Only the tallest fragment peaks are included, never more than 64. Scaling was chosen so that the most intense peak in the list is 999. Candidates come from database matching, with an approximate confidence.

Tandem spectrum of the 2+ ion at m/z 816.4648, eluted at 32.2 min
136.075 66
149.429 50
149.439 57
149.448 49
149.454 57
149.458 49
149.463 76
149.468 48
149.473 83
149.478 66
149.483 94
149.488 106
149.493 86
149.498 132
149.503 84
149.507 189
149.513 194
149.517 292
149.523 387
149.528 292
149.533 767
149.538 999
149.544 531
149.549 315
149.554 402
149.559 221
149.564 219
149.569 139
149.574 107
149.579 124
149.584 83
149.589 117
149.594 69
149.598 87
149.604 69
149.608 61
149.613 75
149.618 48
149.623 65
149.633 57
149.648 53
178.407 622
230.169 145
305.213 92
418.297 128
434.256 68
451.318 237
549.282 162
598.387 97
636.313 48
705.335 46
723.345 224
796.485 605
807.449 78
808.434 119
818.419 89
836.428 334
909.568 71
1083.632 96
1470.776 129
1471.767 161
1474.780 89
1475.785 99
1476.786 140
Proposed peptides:
1) (tmtpro)-EDSSLPTFK(tmtpro), 99%
Modified residues: a TMTpro tag on the N-terminus and a TMTpro tag on K9
Elemental formula: C61[13C]14H120N12[15N]4O23
Error: +5.3 ppm
Cleavages seen: 7 of 8
From protein: Fidgetin-like protein 1 (FIGNL1, Q6PIW4)
Residues: 288-296
Precursor neutral mass: 1630.915 Da
Order not fixed by the main ion series: P6-T7
Assignments:
796.485 y4
836.428 b5
451.318 y1
723.345 b4
549.282 b2
808.434 a5
598.387 y2
1083.632 y7
305.213 cleaved tag
818.419 b5-H2O
807.449 parent-H2O(2+)
909.568 y5
434.256 b1
636.313 b3
705.335 b4-H2O

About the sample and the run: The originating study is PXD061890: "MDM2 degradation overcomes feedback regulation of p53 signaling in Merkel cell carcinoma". Source organism: Homo sapiens. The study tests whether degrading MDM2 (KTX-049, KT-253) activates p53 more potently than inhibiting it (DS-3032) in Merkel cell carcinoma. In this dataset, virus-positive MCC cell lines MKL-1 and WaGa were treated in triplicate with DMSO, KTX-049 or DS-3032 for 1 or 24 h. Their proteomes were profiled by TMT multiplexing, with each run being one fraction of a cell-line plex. Digestion was done with trypsin. Acquired on Orbitrap Fusion Lumos with HCD.